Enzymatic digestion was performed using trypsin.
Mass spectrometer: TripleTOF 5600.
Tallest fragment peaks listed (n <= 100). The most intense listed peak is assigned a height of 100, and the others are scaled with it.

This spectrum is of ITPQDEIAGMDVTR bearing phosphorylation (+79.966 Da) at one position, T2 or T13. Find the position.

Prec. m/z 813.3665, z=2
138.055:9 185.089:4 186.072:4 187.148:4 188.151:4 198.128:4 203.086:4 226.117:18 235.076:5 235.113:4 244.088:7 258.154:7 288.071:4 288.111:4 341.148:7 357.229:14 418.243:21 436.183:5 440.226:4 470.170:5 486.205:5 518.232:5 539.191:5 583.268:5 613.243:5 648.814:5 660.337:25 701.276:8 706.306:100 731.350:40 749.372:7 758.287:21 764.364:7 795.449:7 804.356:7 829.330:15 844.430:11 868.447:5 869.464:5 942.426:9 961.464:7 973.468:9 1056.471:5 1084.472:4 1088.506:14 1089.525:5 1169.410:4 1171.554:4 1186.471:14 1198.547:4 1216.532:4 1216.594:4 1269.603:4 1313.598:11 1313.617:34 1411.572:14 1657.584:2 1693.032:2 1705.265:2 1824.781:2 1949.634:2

Site assignment: T13 (ITPQDEIAGMDVT(+79.97)R). y12^2 at 706.306, y6 at 758.287 and y7 at 829.330 will fit T13 but will not fit T2.

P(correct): 99%
Peaks accounted for:
  706.306 y12^2
  731.350 y7-H3PO4
  1313.617 y12-H3PO4
  758.287 y6
  226.117 int. PQ
  829.330 y7
  1088.506 y10-H3PO4
  1186.471 y10
  357.229 y3-H3PO4
  1411.572 y12
  844.430 y8-H3PO4
  973.468 y9-H3PO4
  942.426 y8
  701.276 y5
  258.154 y2-H3PO4
  804.356 prec-H2O^2
  341.148 int. PQD
  764.364 prec-H3PO4^2
  868.447 b8
  187.148 a2